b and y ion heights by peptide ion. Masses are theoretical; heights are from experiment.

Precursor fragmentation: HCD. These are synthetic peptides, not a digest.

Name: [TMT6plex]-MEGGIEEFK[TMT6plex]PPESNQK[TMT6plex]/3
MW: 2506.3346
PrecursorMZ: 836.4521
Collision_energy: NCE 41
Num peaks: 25
361.211 67 b1
376.276 89 y1
466.256 10 y6^2
490.253 62 b2
504.334 32 y2
514.782 15 y7^2
547.275 26 b3
604.296 85 b4
618.377 22 y3
693.411 3 y8^2
705.409 52 y4
717.380 47 b5
740.400 20 b9^2
766.945 4 y9^2
788.926 3 b10^2
834.452 17 y5
837.452 26 b11^2
846.423 58 b6
895.988 2 y11^2
931.505 54 y6
975.465 58 b7
1028.557 100 y7
1122.534 24 b8
1385.815 2 y8
1479.792 2 b9

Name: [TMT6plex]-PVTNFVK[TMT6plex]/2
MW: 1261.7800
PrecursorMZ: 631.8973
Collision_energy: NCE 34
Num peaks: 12
327.223 6 b1
376.276 100 y1
426.291 66 b2
475.344 42 y2
527.339 29 b3
622.413 33 y3
641.382 40 b4
736.456 31 y4
788.450 34 b5
837.503 47 y5
887.519 25 b6
936.572 13 y6

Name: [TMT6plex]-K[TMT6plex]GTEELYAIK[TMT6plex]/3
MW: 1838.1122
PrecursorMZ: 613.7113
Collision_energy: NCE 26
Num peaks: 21
294.218 3 b1^2
322.728 2 b2^2
362.234 2 y4^2
373.252 7 b3^2
376.276 38 y1
437.774 29 b4^2
489.360 39 y2
502.295 69 b5^2
558.837 100 b6^2
560.397 56 y3
587.428 2 b1
640.369 88 b7^2
675.887 72 b8^2
723.460 43 y4
732.429 24 b9^2
836.544 13 y5
965.587 9 y6
1003.582 4 b5
1094.630 2 y7
1116.667 4 b6
1350.767 2 b8

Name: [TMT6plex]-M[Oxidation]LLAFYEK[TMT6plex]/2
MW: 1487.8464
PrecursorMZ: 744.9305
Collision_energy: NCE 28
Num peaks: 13
376.276 100 y1
377.206 68 b1
490.290 58 b2
505.318 37 y2
603.374 85 b3
668.382 62 y3
674.411 57 b4
815.450 88 y4
821.479 24 b5
886.487 100 y5
999.571 45 y6
1112.655 42 y7
1113.585 25 b7

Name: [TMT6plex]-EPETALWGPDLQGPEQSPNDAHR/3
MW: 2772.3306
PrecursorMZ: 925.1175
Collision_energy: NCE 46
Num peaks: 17
175.119 61 y1
312.178 11 y2
359.213 100 b1
383.215 62 y3
456.266 7 b2
498.242 7 y4
585.308 25 b3
612.285 3 y5
686.356 57 b4
709.338 19 y6
757.393 86 b5
796.370 13 y7
870.477 39 b6
924.428 6 y8
1056.556 5 b7
1150.524 3 y10
1207.545 6 y11

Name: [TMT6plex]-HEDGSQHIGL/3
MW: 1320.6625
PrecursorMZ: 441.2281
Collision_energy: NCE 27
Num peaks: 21
132.102 13 y1
184.118 12 b1^2
189.123 20 y2
248.639 18 b2^2
302.207 11 y3
306.153 70 b3^2
327.682 7 y6^2
334.664 17 b4^2
367.229 55 b1
378.180 8 b5^2
439.266 4 y4
442.209 20 b6^2
478.228 3 y9^2
496.272 5 b2
510.738 100 b7^2
595.791 8 b9^2
611.299 8 b3
711.378 11 y7
755.352 4 b5
826.405 11 y8
883.411 46 b6

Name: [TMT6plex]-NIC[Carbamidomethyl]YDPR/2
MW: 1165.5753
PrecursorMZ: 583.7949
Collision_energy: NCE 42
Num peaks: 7
175.119 29 y1
272.172 100 y2
344.213 19 b1
457.297 7 b2
617.328 6 b3
780.391 2 b4
895.418 11 b5

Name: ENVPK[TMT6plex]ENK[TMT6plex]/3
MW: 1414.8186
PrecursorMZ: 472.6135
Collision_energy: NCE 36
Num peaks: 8
244.093 25 b2
343.161 1 b3
376.276 11 y1
488.813 15 y4^2
490.319 9 y2
537.340 100 y5^2
586.874 7 y6^2
619.361 8 y3

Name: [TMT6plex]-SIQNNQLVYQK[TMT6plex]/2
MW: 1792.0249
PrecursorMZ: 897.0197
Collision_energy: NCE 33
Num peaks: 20
317.202 51 b1
376.276 70 y1
430.286 50 b2
504.334 45 y2
558.345 43 b3
667.398 100 y3
672.388 23 b4
766.466 50 y4
786.431 23 b5
879.550 28 y5
914.489 46 b6
1007.609 16 y6
1027.573 46 b7
1121.652 14 y7
1126.642 52 b8
1235.695 15 y8
1289.705 17 b9
1363.753 16 y9
1417.764 12 b10
1476.837 3 y10

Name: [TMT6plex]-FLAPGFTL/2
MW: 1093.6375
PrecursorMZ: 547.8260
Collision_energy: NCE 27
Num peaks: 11
132.102 9 y1
233.150 69 y2
377.239 3 b1
380.218 2 y3
490.323 11 b2
534.292 22 y5
561.360 100 b3
605.329 1 y6
715.434 62 b5
862.502 79 b6
963.550 10 b7

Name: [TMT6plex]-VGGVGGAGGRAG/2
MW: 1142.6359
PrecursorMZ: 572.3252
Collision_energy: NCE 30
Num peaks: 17
147.076 9 y2
329.239 59 b1
386.260 27 b2
443.282 11 b3
499.291 100 b10^2
534.809 22 b11^2
542.350 31 b4
545.279 10 y7
599.371 25 b5
602.300 26 y8
656.393 21 b6
701.369 11 y9
727.430 26 b7
758.390 27 y10
784.451 18 b8
815.412 83 y11
841.473 14 b9